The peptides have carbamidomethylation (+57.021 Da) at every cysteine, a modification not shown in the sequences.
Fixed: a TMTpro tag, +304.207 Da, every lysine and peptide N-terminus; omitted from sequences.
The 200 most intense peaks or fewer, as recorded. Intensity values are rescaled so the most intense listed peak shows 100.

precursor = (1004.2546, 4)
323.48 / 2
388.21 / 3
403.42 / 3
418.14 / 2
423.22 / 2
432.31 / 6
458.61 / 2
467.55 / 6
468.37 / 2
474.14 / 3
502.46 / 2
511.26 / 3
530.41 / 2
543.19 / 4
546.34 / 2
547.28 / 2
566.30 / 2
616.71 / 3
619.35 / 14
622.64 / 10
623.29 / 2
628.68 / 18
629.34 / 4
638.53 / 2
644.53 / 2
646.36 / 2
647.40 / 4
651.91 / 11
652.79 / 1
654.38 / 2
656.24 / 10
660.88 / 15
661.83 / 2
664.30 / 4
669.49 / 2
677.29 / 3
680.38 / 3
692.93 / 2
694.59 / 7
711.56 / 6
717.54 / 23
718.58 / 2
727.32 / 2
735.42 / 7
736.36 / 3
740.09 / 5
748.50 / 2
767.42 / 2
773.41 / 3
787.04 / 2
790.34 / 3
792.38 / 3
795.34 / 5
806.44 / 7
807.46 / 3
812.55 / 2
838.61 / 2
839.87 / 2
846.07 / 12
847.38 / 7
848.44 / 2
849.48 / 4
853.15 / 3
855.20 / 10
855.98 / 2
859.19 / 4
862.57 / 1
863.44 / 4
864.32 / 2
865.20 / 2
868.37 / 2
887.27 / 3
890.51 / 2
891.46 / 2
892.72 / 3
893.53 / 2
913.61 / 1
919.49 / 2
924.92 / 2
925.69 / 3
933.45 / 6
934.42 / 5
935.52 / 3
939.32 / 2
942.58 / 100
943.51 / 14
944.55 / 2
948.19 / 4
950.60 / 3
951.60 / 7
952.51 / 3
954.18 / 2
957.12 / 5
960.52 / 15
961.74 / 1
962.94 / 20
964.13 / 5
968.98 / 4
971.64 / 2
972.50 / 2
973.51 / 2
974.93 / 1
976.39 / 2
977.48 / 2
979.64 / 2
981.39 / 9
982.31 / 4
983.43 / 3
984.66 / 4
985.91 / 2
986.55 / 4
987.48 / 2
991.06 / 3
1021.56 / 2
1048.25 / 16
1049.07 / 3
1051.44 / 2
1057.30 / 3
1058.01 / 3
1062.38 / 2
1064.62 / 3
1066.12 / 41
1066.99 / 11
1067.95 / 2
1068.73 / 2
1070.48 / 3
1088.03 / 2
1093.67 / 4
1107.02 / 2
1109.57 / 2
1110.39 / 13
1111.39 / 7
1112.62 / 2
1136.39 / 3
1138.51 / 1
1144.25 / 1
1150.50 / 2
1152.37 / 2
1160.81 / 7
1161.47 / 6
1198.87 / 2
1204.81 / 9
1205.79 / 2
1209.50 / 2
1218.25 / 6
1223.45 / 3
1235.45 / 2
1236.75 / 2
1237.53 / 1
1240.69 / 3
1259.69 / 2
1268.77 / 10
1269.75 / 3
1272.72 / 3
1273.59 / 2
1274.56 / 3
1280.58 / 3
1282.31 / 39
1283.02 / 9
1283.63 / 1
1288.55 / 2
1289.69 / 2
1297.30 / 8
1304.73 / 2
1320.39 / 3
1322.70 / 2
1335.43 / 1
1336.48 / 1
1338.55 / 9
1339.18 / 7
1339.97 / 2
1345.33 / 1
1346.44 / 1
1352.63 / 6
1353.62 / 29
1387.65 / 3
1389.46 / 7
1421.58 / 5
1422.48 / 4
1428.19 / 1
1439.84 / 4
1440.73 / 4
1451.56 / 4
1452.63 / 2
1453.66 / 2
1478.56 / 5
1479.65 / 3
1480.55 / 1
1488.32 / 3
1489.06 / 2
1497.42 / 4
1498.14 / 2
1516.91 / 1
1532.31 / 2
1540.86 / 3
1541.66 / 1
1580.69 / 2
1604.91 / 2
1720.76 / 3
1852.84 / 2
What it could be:
- GSGTGAAGASDTTIKPNPENTGPTLEWDNYDLR (confidence 0.99)
Chemical formula: C160[13C]14H271N43[15N]4O61; Monoisotopic mass: 4012.9900 Da; Precursor mass error: -0.2 ppm; Explained intensity: 38%; Backbone bonds with an ion: 17 of 32; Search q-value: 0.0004
Interpreted peaks: y5 680.38 | y6 795.34 | y7 981.39 | y8 1110.39 | y9 1223.45 | y11 1421.58 | y12 1478.56 | y16++ 960.52 | y18++ 1066.12 | y19++ 1282.31 | y19+++ 855.20 | y22++ 1439.84 | y24++ 1540.86 | b5 664.30 | b6 735.42 | b7 806.44 | b8 863.44 | b11 1136.39 | b12++ 619.35 | b14 1451.56 | b15++ 942.58 | b17++ 1048.25 | b21++ 1268.77 | b22++ 1297.30 | b13 or y20++ 1338.55 | b6 isotope 736.36 | b7 isotope 807.46 | b8 isotope 864.32 | y7 isotope 982.31 | y8 isotope 1111.39 | y11 isotope 1422.48 | y12 isotope 1479.65

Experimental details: Organism: Homo sapiens. Recorded for this sample: material: retina (macular punch inferior to fovea); mixed in multiplex: post-mortem interval 12 h and 18 h, 7 donors; fraction: high pH fraction 22% acetonitrile. The proteins underwent trypsin digestion. Fragmentation by CID; spectra measured on Orbitrap Eclipse. Fragment tolerance: 0.5 m/z.